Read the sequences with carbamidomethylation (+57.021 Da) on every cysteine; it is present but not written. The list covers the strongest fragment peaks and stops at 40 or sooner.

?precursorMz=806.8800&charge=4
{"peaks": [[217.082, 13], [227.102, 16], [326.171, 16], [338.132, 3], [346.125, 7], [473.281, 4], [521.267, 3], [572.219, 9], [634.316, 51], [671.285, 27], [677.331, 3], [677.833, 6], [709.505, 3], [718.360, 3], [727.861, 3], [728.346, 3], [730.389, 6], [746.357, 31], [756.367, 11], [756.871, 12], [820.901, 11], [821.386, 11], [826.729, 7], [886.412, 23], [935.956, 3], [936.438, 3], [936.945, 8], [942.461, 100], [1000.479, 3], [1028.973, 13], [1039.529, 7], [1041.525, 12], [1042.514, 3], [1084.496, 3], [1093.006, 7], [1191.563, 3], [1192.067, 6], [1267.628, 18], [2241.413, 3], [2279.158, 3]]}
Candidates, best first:
  RPQYSNPPVQGEVMEGADNQGAGEQGRPVR with an M+1 precursor (more likely than not, 70%)
  RPQYSNPPVQ[Deamidated]GEVMEGADNQGAGEQGRPVR (less likely, 20%)
Observed mass: 3223.491 Da (M+1 peak)
Peak identities, taking the likeliest candidate: y14++ = 727.86 | y15++ = 756.37 | y16++ = 820.90 | y17++ = 886.41 | y18++ = 935.96 | y19++ = 1000.48 | y20++ = 1028.97 | y21++ = 1093.01 | y24+++ = 826.73 | b6 = 746.36 | b9 = 1039.53 | b12++ = 677.33 | y21-NH3++ = 1084.50 | b6-H2O = 728.35 | b13-NH3++ = 718.36 | b12++ 13C = 677.83 | y15++ 13C = 756.87

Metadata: This sample is of Homo sapiens origin. The proteins had been digested by trypsin. Fragmentation type: HCD.